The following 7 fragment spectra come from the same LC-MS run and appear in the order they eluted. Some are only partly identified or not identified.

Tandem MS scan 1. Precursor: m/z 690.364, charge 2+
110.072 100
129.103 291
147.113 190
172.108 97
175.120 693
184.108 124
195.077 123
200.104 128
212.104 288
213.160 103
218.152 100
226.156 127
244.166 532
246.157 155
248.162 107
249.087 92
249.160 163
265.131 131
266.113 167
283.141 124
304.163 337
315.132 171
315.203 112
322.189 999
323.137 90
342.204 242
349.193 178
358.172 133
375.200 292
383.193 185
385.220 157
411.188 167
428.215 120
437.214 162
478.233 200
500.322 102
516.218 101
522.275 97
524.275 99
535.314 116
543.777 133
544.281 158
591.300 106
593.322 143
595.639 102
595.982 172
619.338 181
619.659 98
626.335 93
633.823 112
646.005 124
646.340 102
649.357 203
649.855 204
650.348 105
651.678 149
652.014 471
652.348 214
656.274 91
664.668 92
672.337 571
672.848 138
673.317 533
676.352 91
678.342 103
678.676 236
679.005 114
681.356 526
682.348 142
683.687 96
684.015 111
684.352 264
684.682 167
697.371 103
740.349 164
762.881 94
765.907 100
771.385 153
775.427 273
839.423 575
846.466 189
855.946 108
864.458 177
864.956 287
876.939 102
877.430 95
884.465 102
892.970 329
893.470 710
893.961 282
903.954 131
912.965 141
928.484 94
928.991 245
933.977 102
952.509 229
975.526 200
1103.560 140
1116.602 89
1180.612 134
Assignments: y_7 at 839.42, precursor-H2O 2+ at 681.36, y_1-H2O at 129.10, y_7-CH4SO at 775.43, y_8 at 952.51, y_1 at 147.11, b_3 at 315.13, b_4-NH3 at 411.19, y_6 at 740.35, y_3 at 385.22, y_5 at 593.32, y_10 at 1180.61, b_2 at 200.10, b_4 at 428.22, y_2 at 248.16, imm H at 110.07, b_5-NH3 at 524.28, y_4 at 522.28, a_2 at 172.11, y_11 2+ at 626.34, y_6-CH4SO at 676.35
First choice: QADLIVM[Oxidation]AHHTK (0.99)
Calculated monoisotopic mass: 1378.7027 Da | Matched intensity: 20% | Backbone bonds with an ion: 11 of 11 | Source protein: Universal stress protein family (DVU_0261, Q72FF3) | Protein positions: 262-273

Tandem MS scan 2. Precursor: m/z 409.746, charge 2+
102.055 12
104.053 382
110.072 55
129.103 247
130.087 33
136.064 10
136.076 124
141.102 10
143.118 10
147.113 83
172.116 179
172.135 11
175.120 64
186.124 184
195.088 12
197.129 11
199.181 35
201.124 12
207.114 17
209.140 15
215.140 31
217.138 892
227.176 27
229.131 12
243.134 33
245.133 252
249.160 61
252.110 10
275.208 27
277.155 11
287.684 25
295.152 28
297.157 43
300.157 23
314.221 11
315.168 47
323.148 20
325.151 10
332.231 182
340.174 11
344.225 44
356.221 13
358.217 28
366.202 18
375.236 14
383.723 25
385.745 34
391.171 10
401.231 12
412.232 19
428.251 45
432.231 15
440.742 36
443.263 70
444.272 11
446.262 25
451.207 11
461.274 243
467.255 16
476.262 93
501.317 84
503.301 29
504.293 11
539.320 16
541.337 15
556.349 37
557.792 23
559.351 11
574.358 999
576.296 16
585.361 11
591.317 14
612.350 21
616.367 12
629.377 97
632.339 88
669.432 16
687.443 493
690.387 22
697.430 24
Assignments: y_5 at 574.36, a_2 at 217.14, y_6 at 687.44, imm M at 104.05, b_2 at 245.13, y_1-H2O at 129.10, y_4 at 461.27, internal GK at 186.12, y_3 at 332.23, y_1 at 147.11, y_4-H2O at 443.26, internal EGK at 315.17, internal LEGK at 428.25, y_6 2+ at 344.23, internal EGK-H2O at 297.16, y_5-H2O at 556.35, internal LL-CO at 199.18, internal LE at 243.13, y_1-NH3 at 130.09, internal LE-CO at 215.14, b_3 at 358.22, y_2 at 275.21, internal LL at 227.18, y_5 2+ at 287.68, internal LEG at 300.16, y_6-H2O at 669.43, internal LLE at 356.22, precursor-NH3 2+ at 401.23, imm E at 102.06, y_3-H2O at 314.22
First choice: MLLEGKK (0.99)
Calculated monoisotopic mass: 817.4732 Da | Matched intensity: 75% | Backbone bonds with an ion: 6 of 6 | Source protein: Enoyl-[acyl-carrier-protein] reductase [NADH] (fabI, Q72DY5) | Protein positions: 1-7

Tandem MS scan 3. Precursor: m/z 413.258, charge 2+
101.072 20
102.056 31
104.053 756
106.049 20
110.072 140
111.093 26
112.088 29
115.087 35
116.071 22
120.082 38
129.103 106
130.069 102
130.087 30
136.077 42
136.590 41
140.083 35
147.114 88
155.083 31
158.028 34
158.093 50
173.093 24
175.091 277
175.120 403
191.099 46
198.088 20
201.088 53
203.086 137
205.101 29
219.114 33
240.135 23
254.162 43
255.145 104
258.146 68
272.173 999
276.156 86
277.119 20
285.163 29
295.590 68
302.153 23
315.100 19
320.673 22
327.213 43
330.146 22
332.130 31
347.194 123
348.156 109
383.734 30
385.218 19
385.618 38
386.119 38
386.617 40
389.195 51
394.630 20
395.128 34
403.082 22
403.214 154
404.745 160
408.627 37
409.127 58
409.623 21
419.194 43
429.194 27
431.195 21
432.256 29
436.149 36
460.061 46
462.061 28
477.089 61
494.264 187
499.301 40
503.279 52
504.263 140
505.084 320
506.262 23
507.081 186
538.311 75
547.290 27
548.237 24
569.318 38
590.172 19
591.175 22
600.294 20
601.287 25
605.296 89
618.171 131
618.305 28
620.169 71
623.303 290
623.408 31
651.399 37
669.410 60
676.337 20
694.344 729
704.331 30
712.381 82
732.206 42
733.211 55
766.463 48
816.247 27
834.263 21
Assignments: y_1 at 175.12, precursor-NH3 2+ at 404.75, b_5 at 538.31, y_6 at 669.41, y_1-NH3 at 158.09, b_3 at 327.21, y_4 at 499.30, b_6 at 651.40, imm R-NH3 at 112.09, y_3-NH3 at 385.22
First choice: RGLPNLR (0.45); else RGIPNLR (0.45)
Leucine and isoleucine cannot be told apart here.
Looks chimeric with: MAEFAEK (2+, m/z 413.20): y_1 at 147.11, b_2 at 203.09, y_2 at 276.16, b_3 at 332.13, y_3 at 347.19, y_4 at 494.26, y_5 at 623.30, y_6 at 694.34

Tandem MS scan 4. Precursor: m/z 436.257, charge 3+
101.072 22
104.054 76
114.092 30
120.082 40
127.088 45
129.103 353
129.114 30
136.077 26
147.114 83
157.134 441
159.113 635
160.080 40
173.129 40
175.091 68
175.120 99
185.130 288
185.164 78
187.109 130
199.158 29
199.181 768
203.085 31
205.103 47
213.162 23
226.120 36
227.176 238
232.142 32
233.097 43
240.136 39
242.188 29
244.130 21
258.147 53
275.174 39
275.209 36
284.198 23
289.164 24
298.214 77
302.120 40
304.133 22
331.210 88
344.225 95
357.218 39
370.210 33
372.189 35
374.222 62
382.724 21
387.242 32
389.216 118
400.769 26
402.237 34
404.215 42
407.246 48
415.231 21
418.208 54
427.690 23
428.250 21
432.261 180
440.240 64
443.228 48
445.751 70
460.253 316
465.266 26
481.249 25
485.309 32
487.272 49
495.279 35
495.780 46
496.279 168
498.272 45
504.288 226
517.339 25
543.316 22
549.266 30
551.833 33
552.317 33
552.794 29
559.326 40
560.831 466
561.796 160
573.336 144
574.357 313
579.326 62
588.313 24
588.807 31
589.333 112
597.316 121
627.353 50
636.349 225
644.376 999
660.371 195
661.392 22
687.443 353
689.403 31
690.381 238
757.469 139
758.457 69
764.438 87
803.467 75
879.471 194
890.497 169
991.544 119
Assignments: a_2 at 159.11, y_10 2+ at 560.83, y_9 2+ at 504.29, y_6 at 636.35, y_8 at 879.47, y_4 at 432.26, b_2 at 187.11, y_1 at 175.12, y_3 at 331.21, y_7 at 764.44, y_8 2+ at 440.24, y_10 3+ at 374.22, y_5 at 579.33, internal TVG at 258.15, y_11 3+ at 407.25, imm F at 120.08, internal TVG-H2O at 240.14, y_9-H2O 2+ at 495.28, y_10-NH3 2+ at 552.32, y_2 at 232.14, internal LKDK at 485.31, imm R at 129.11, b_5 at 543.32, y_4-NH3 at 415.23, y_7 2+ at 382.72
First choice: SVLKDKGFTVGR (0.99)
Calculated monoisotopic mass: 1305.7405 Da | Matched intensity: 27% | Backbone bonds with an ion: 11 of 11 | Source protein: ACT domain protein (DVU_1612, Q72BM3) | Protein positions: 57-68
Looks chimeric with: IIAIANQK (2+, m/z 435.78): y_1 at 147.11, b_2 at 227.18, y_2 at 275.17, b_3 at 298.21, y_3 at 389.22, y_4 at 460.25, y_5 at 573.34, y_6 at 644.38

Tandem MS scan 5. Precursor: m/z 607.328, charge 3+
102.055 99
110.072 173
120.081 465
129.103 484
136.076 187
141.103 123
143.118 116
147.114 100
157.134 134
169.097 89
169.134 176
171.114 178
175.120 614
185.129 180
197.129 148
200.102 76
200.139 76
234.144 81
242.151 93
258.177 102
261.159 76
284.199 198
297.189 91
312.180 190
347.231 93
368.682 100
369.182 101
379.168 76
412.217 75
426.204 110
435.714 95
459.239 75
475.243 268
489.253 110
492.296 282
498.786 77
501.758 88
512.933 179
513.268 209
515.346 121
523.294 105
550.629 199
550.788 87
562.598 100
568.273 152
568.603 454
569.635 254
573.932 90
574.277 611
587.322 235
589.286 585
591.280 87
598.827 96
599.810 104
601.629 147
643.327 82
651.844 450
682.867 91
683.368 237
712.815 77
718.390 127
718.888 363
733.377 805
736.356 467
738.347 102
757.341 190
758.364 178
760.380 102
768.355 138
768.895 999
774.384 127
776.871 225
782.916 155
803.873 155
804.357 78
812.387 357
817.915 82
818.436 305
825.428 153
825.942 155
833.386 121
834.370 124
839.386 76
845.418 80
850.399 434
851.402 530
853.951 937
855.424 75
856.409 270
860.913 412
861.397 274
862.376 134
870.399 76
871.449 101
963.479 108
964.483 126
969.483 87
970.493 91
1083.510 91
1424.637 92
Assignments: y_13 2+ at 768.90, y_15 2+ at 853.95, y_12 2+ at 733.38, y_1 at 175.12, y_11 2+ at 651.84, y_15 3+ at 569.64, y_10 2+ at 587.32, y_13 3+ M+1 at 513.27, y_14 3+ at 550.63, b_3 at 284.20, imm Y at 136.08, y_13 3+ at 512.93, b_2 at 171.11, y_4 at 515.35, a_2 at 143.12, y_9 2+ at 523.29, y_4 2+ at 258.18, y_13-NH3 2+ at 760.38, imm E at 102.06, internal GLA at 242.15, y_11-NH3 2+ at 643.33
First choice: LGLAYEQKGETDLARR (0.99)
Calculated monoisotopic mass: 1818.9588 Da | Matched intensity: 31% | Backbone bonds with an ion: 9 of 15 | Source protein: Tetratricopeptide repeat protein (DVU_2614, Q728I9) | Protein positions: 96-111
Looks chimeric with: VPAKDESELNFNYHR (3+, m/z 606.97): b_2 at 197.13, y_2 at 312.18, y_3 at 475.24, y_4 at 589.29, y_5 at 736.36, y_6 at 850.40, b_8 at 856.41, y_7 at 963.48

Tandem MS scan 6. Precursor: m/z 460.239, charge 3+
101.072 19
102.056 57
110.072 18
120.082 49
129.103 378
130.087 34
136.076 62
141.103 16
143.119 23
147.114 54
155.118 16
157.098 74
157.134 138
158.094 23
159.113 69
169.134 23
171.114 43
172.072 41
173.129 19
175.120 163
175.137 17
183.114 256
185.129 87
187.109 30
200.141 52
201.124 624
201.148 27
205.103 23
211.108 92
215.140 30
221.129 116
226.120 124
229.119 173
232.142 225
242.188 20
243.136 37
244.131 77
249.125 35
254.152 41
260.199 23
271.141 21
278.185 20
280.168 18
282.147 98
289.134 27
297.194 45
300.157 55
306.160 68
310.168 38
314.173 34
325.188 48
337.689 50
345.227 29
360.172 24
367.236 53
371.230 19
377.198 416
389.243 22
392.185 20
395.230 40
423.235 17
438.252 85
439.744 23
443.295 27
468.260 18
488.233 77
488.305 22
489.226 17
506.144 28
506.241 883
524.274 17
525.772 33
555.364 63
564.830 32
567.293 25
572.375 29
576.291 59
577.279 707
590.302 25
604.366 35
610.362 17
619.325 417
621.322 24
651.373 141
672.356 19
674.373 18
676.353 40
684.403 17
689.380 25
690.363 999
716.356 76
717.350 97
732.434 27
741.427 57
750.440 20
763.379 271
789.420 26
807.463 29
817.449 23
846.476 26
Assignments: y_1 at 175.12, b_2-NH3 at 211.11, y_5 at 555.36, y_11 2+ at 576.29, y_7 at 741.43, imm E at 102.06, a_2 at 200.14, y_10 2+ at 525.77, y_3 at 345.23, y_11-H2O 2+ at 567.29, y_1-NH3 at 158.09, y_8 2+ at 439.74, y_5 2+ at 278.19, y_9 2+ at 468.26, imm H at 110.07, y_6 at 684.40
First choice: NLTDGHGEPLGIR (0.90)
Calculated monoisotopic mass: 1377.7001 Da | Matched intensity: 8% | Backbone bonds with an ion: 9 of 12 | Source protein: Sensory box/GGDEF domain/EAL domain protein (DVU_3064, Q726P2) | Protein positions: 119-131
Looks chimeric with: EVALEAMR (2+, m/z 459.74): b_2 at 229.12, b_3 at 300.16, y_2 at 306.16, y_3 at 377.20, y_4 at 506.24, y_5 at 619.33, y_6 at 690.36

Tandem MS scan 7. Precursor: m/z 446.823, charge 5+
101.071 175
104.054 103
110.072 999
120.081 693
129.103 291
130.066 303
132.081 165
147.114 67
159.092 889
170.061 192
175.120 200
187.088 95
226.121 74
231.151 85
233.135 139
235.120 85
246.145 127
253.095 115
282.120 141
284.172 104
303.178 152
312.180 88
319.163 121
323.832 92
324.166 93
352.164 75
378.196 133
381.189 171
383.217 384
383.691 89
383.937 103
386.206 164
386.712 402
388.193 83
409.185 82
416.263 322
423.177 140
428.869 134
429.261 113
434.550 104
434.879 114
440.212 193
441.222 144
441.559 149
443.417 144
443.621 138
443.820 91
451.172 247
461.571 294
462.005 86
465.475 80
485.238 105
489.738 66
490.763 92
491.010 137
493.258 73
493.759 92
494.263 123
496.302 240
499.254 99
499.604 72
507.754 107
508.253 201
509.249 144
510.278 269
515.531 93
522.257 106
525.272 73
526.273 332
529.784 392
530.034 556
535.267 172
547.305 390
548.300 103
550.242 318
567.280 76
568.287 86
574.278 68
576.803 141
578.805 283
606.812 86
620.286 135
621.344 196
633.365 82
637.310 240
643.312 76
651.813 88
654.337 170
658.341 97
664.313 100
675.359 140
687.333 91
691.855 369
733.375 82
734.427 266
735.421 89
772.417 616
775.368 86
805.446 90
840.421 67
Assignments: imm H at 110.07, imm W at 159.09, imm F at 120.08, y_4 at 526.27, y_1-H2O at 129.10, b_4 at 510.28, y_5-NH3 at 637.31, imm Q at 101.07, y_9 2+ at 535.27, y_5 at 654.34, precursor-NH3 5+ at 443.42, y_4-NH3 at 509.25, precursor-NH3 5+ M+1 at 443.62, y_5-NH3 2+ at 319.16, b_8 2+ at 507.75, y_2 at 284.17, precursor-NH3 5+ M+2 at 443.82, b_12-NH3 2+ at 687.33, b_11-NH3 2+ at 651.81, b_4-NH3 at 493.26, y_14 3+ at 574.28, y_6 at 840.42, y_1 at 147.11
First choice: KFPHFYGHFGTAWQNQHK (0.90)
Calculated monoisotopic mass: 2229.0657 Da | Matched intensity: 31% | Backbone bonds with an ion: 8 of 17 | Source protein: Hydroxylamine reductase (hcp, A0A0H3A6S9) | Protein positions: 303-320
Looks chimeric with: LGVDHVILPEHDVATHLAHR (5+, m/z 446.65): y_1 at 175.12, y_2 at 312.18, y_3 at 383.22, y_4 at 496.30, b_6 at 621.34, y_5 at 633.37, b_7 at 734.43, y_7 at 805.45

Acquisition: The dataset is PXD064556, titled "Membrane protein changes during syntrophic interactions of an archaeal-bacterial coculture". The study's record names Nitratidesulfovibrio vulgaris str. Hildenborough and Methanococcus maripaludis S2. Sample details: material: whole cells; medium: CCMA medium, anaerobic, 37 °C; time: stationary phase. Peptides were produced with trypsin as the protease. The instrument was Orbitrap Exploris 480, and the fragmentation method was HCD.